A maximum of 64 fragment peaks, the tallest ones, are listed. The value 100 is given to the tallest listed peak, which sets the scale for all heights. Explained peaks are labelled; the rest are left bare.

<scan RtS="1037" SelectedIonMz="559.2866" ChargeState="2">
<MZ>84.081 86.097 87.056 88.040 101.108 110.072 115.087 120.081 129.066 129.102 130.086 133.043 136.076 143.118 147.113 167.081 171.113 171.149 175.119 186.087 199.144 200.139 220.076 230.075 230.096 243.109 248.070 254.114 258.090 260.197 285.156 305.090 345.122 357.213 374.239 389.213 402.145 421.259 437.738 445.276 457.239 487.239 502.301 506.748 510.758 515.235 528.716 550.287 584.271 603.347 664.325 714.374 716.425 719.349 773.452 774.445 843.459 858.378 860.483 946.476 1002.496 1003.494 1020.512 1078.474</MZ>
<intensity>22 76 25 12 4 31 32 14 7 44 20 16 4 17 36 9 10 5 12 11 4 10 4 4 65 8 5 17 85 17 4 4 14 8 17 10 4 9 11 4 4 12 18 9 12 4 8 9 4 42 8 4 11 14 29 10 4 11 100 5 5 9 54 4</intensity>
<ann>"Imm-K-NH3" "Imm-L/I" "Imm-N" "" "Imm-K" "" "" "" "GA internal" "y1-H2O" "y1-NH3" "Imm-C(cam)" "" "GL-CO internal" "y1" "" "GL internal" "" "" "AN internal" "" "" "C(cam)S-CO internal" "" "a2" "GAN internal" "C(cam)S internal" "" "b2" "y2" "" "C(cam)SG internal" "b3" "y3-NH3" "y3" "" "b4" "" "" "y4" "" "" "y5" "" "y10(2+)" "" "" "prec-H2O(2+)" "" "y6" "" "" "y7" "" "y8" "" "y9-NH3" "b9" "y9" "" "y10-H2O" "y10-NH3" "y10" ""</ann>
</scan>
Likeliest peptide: PC(cam)SGLTGANIK
Assignment confidence: toss-up
Lower-ranked matches: PC(cam)SGLTGANLK (toss-up)

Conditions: The sample originates from Homo sapiens. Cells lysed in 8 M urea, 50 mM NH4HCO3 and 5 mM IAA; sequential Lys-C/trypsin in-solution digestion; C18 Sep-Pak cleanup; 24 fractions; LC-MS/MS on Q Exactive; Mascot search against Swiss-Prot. Sample details: run type: fraction series; strain: Hep3B; material: cells; health: hepatocellular carcinoma; method: Q Exactive, data-dependent LC-MS/MS; fraction: fraction 5. The fragmentation method was HCD.